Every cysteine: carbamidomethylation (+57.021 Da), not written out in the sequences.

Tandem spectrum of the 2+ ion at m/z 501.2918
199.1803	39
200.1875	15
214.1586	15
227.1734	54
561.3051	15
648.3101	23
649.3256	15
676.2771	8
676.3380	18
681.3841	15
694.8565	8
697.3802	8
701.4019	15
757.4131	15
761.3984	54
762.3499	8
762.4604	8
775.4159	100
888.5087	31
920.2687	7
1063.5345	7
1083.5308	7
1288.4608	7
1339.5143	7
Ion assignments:
561.31	y4
676.34	y5 +D
775.42	y6 +V
888.51	y7 +L
227.17	b2 +IL
757.41	y6-H2O
199.18	a2
Suggested sequence: ILVDTWVR (98%)
Precursor mass error: -1.5 ppm
Explained intensity: 55%
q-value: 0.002
Measured neutral mass: 1000.569 Da

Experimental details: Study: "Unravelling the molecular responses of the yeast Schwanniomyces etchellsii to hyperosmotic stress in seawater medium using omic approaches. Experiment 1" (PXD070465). Experimental condition: organism: Schwanniomyces etchellsii; strain: CECT 11406; material: yeast cells. Enzymatic digestion was performed using trypsin. Data acquired on TripleTOF 6600+.